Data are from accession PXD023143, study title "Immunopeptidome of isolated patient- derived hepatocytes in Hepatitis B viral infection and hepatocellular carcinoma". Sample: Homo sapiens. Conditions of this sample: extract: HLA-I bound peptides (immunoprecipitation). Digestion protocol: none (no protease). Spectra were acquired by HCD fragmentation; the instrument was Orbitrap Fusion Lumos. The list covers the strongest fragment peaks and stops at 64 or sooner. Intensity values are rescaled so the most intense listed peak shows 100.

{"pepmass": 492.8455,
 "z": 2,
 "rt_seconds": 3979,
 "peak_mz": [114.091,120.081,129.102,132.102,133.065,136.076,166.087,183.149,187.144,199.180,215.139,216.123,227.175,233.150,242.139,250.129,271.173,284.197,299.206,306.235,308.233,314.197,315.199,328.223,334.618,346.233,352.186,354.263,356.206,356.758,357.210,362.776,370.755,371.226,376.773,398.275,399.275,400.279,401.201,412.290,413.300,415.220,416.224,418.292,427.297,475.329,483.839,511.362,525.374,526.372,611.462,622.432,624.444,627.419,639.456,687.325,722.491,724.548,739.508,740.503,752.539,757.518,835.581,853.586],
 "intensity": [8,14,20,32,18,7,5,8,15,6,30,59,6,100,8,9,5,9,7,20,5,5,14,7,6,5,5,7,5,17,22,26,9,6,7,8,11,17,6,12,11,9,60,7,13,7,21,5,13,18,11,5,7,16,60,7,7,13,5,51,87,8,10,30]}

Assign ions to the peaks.
y1 +L: 132.102
y2 +T: 233.150
y3 +L: 346.233
y7: 757.518
b5: 526.372
b6 +I: 639.456
b7 +L: 752.539
b7^2: 376.773
b8 +T: 853.586
b8^2: 427.297
y1-H2O: 114.091
y2-H2O: 215.139
y3-H2O: 328.223
y7-H2O: 739.508
b6-NH3: 622.432
b8-H2O: 835.581
b8-H2O^2: 418.292
a6: 611.462
a7: 724.548
p-H2O^2: 483.839
internal LI-CO: 199.180
internal LI: 227.175
internal GLI: 284.197
internal KGL: 299.206
internal VKGL: 398.275
internal KGLI: 412.290

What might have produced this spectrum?
KVKGLILTL (99%)